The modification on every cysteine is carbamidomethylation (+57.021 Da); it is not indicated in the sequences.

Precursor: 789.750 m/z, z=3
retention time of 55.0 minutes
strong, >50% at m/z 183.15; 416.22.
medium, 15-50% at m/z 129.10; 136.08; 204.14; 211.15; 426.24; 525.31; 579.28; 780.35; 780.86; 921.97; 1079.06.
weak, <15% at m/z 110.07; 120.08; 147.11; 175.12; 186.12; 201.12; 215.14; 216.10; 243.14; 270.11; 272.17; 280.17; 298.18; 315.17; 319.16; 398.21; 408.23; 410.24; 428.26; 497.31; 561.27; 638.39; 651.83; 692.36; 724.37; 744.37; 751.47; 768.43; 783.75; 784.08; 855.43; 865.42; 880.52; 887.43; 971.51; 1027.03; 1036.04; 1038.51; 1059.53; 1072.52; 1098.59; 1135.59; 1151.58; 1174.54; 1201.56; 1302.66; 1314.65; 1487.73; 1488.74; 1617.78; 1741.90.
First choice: PLSQVLLEGQKDGFYLYPDGK, 0.99
Molecular formula: C110H167N25O33
Monoisotopic mass: 2366.2158 Da
Share of listed intensity explained: 86%
Bond coverage: 18 of 20
Protein: E3 ubiquitin-protein ligase CBL-C (CBLC, Q9ULV8)
Species: Homo sapiens
What each peak is:
416.22,y4
183.15,a2
1079.06,y19^2+
204.14,y2
579.28,y5
211.15,b2
525.31,b5
921.97,y16^2+
426.24,b4
129.10,y1-H2O
136.08,Imm-Y
1174.54,y10
298.18,b3
215.14,int(LE-CO)
638.39,b6
216.10,int(SQ)
398.21,y4-H2O
315.17,int(SQV)
692.36,y6
865.42,y15^2+
855.43,y7
1135.59,y20^2+
784.08,precursor-NH3^3+
1059.53,y9
971.51,y17^2+
1302.66,y11
243.14,int(LE)
428.26,int(LSQV)
744.37,y13^2+
561.27,y5-H2O
880.52,b8
751.47,b7
497.31,a5
319.16,y3
147.11,y1
120.08,Imm-F
201.12,int(LS)
1027.03,y18-NH3^2+
1488.74,y13 iso1
280.17,b3-H2O
186.12,y2-H2O
270.11,int(PDG)
1487.73,y13
783.75,precursor-H2O^3+
408.23,b4-H2O
651.83,y11^2+

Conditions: The sample analysed here came from Homo sapiens. Proteolysis was carried out with trypsin. Fragmentation was carried out by HCD.